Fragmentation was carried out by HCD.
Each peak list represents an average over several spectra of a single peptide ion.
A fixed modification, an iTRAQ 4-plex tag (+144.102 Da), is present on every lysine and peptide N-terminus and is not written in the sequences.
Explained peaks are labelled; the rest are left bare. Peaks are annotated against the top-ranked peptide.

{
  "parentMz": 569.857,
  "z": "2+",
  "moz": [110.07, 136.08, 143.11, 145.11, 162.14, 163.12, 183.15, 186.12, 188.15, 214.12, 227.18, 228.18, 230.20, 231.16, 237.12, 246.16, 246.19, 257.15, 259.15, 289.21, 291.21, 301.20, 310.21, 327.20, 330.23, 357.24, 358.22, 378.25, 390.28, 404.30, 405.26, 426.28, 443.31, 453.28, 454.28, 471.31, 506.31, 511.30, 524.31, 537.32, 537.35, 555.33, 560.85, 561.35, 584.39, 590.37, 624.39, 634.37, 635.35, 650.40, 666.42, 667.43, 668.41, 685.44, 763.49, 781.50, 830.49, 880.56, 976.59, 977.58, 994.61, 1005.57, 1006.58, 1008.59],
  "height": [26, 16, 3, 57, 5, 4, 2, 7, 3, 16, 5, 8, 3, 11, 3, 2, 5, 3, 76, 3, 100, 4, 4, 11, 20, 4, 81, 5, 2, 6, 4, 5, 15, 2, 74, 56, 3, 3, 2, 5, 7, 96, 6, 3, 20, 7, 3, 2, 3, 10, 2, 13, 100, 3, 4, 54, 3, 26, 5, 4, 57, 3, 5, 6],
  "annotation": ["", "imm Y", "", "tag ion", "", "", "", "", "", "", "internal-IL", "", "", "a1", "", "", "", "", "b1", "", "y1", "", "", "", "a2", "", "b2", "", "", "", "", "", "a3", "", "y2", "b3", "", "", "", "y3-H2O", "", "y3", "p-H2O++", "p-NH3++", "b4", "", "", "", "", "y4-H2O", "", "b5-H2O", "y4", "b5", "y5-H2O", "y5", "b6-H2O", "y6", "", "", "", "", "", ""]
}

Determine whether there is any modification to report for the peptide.
No.

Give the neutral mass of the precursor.
1137.699 Da, from (m/z − 1.00728) × 2.

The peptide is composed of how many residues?
Peptide length = 7 residues.

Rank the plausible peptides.
NVILTYK (99%)

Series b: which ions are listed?
b1, b2, b3, b4 and b5.

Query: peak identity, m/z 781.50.
Peak at m/z 781.50, assigned y5: the last 5 residues (ILTYK), charge 1+.

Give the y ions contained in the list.
y1, y2, y3, y4, y5 and y6.